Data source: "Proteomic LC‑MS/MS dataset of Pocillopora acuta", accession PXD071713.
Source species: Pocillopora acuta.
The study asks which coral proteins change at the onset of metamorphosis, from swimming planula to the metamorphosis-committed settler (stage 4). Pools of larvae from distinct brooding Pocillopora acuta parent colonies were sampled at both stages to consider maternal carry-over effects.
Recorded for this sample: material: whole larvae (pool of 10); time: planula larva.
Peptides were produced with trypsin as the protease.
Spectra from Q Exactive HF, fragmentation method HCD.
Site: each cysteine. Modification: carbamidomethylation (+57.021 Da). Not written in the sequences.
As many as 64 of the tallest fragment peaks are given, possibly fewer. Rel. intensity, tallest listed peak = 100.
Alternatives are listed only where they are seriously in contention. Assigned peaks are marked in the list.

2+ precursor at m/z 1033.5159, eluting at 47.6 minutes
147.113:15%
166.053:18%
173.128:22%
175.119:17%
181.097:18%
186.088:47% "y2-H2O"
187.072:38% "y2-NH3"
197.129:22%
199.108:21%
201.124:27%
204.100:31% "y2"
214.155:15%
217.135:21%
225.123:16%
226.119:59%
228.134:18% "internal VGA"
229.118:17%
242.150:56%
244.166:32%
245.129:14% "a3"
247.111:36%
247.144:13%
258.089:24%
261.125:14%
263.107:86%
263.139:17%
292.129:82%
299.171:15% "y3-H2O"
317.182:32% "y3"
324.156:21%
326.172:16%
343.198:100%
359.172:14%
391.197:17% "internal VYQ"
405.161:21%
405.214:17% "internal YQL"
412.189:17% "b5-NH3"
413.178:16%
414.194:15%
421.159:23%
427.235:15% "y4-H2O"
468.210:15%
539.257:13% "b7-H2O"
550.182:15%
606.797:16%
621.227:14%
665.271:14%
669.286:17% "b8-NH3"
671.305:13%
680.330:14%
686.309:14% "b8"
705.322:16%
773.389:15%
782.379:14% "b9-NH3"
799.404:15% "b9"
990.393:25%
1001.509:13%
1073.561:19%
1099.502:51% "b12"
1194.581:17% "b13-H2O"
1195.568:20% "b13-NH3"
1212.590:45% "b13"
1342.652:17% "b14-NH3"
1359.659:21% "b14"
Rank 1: TGNGVGAEINADIFVYQLQG, probability 0.90
Modified residues: none | Calculated mass: 2065.0116 Da | Mass error: +2.7 ppm | Explained intensity: 32% | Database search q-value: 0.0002